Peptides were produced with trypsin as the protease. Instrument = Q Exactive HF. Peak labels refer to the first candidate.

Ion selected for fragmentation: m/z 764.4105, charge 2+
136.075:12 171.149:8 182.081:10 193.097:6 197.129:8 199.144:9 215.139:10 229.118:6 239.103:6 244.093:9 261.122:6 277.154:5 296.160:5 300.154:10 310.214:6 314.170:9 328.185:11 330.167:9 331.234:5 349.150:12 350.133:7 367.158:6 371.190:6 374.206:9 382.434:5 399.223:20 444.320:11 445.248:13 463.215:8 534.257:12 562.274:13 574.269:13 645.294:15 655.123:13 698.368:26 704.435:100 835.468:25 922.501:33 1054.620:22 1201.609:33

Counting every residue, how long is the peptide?
A total of 13 residues.

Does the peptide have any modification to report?
No modifications to list.

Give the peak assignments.
- imm. Y, 136.075
- b2-H2O, 197.129
- b2, 215.139
- b3-H2O, 310.214
- internal-TLD, 330.167
- y3, 331.234
- internal-PYL, 374.206
- y4, 444.320
- internal-PYLA, 445.248
- y6, 704.435
- y7, 835.468
- y8, 922.501

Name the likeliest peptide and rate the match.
{"LTLDYSMPYLALK": "confident, 99%"}

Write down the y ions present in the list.
y3, y4, y6, y7 and y8.

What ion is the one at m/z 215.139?
The peak at m/z 215.139 is the ion b2, which here means the first 2 residues (LT), charge 1+.

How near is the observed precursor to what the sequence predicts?
The error is +0.7 ppm, given a calculated m/z of 764.4100.